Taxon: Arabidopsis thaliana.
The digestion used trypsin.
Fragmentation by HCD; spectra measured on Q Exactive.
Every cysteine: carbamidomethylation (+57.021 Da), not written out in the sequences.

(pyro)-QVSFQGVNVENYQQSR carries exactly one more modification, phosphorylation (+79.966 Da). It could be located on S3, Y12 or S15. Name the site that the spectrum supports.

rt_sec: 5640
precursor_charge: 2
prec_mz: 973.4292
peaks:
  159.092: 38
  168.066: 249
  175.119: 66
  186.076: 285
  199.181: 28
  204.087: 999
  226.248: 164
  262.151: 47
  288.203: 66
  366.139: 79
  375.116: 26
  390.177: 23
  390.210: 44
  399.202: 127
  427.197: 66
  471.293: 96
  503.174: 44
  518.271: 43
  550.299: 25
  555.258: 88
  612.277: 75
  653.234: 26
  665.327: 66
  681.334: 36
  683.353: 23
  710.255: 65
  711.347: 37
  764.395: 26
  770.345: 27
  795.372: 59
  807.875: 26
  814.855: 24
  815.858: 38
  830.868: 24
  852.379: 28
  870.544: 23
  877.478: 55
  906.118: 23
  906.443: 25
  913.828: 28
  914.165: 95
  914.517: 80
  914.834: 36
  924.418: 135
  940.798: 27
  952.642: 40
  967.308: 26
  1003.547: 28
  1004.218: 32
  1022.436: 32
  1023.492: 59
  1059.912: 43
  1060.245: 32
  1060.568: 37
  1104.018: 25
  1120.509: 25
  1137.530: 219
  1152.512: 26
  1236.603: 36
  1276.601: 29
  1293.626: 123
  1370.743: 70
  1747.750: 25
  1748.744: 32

Assigned site S3: (pyro)-QVS(ph)FQGVNVENYQQSR. A modification at S3 accounts for y7 at 924.418, y9 at 1137.530 and y11 at 1293.626, whereas one at Y12 does not. Fits S3, not S15: y7 at 924.418, y9 at 1137.530 and y11 at 1293.626.

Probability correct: 99%
Annotation:
175.119	y1
262.151	y2
390.210	y3
399.202	internal-QGVN
427.197	b4-H3PO4
518.271	y4
555.258	b5-H3PO4
612.277	b6-H3PO4
653.234	b5
681.334	y5
710.255	b6
711.347	y12(2+)
795.372	y6
924.418	y7
1022.436	b9
1023.492	y8
1120.509	y9-NH3
1137.530	y9
1236.603	y10
1276.601	y11-NH3
1293.626	y11